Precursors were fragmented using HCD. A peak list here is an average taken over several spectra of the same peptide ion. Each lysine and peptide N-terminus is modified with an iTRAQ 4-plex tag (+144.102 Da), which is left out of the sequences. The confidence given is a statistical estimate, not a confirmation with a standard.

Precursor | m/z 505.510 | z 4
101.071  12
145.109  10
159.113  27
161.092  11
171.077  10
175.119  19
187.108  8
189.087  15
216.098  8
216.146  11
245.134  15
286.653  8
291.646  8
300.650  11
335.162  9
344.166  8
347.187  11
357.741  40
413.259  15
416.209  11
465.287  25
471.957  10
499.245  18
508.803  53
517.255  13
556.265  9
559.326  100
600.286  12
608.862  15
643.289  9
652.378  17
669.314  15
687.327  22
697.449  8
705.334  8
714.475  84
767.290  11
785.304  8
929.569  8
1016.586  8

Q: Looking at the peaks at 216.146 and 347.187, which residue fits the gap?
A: The spacing of 131.041 matches methionine (M), whose residue mass is 131.040.

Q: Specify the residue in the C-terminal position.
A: Arginine, i.e. R.

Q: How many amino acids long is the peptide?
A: Number of residues: 16.

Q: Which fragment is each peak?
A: immonium Q = 101.071 | intact tag = 145.109 | int SV-CO = 159.113 | int TS-CO = 161.092 | int TS-H2O = 171.077 | y1 = 175.119 | int SV = 187.108 | int TS = 189.087 | int SQ = 216.098 | b1 = 216.146 | b2 = 347.187 | y5++ = 357.741 | y6-NH3++ = 413.259 | b3-H3PO4 = 416.209 | y7++ = 465.287 | y8++ = 508.803 | b4-H3PO4 = 517.255 | y9++ = 559.326 | y10++ = 608.862 | y11++ = 652.378 | y5-NH3 = 697.449 | b6-H3PO4 = 705.334 | y5 = 714.475 | b6-H2O = 785.304 | y7 = 929.569

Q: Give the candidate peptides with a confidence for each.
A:
1. AMS(ph)TTSVTSSQPGKLR 0.85
2. AMST(ph)TSVTSSQPGKLR 0.05
The doubt is over which residue is modified.

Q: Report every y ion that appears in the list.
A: y1, y5, y7, y8, y9, y10 and y11.

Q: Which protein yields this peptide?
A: Drebrin-like protein (Dbnl, Q62418), residues 275 to 290.